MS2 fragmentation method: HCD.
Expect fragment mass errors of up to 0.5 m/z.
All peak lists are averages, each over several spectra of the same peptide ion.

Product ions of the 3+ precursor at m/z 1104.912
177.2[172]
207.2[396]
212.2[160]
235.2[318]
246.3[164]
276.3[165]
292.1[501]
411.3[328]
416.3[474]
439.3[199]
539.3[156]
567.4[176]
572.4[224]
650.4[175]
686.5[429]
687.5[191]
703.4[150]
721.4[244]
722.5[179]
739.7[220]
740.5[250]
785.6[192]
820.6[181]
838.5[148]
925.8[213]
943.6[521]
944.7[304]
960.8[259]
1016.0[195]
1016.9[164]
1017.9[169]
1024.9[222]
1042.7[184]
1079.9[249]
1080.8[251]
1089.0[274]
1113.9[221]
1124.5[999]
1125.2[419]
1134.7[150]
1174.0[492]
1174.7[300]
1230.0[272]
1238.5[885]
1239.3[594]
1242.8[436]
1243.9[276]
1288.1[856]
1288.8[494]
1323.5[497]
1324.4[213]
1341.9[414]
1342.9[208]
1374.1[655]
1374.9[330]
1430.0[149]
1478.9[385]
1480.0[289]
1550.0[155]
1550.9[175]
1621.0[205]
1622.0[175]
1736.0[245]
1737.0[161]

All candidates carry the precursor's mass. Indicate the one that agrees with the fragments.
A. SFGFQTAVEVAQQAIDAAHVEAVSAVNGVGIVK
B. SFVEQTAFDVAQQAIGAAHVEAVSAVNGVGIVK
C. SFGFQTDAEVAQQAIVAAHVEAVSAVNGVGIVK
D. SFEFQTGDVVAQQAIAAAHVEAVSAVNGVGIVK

A, sequence SFGFQTAVEVAQQAIDAAHVEAVSAVNGVGIVK. Matched b and y ions: 29 for A, 17 for B, 23 for C and 17 for D.

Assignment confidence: very high
What each peak is:
  207.2 a2
  235.2 b2
  246.3 y2
  292.1 b3
  411.3 a4
  416.3 y4
  439.3 b4
  539.3 a5
  567.4 b5
  572.4 y6
  650.4 b6-H2O
  686.5 y7
  687.5 y7 13C
  721.4 b7-H2O
  785.6 y8
  838.5 b8 or y9-H2O
  943.6 y10
  944.7 y10 13C
  960.8 y20 2+
  1024.9 y21 2+
  1042.7 y11
  1089.0 y22 2+
  1113.9 y12
  1124.5 y23 2+
  1174.0 y24 2+
  1238.5 y25 2+
  1242.8 y13
  1243.9 y13 13C
  1288.1 y26 2+
  1323.5 y27 2+
  1341.9 y14
  1342.9 y14 13C
  1374.1 y28 2+
  1478.9 y15
  1480.0 y15 13C
  1550.0 y16
  1550.9 y16 13C
  1621.0 y17
  1622.0 y17 13C
  1736.0 y18
  1737.0 y18 13C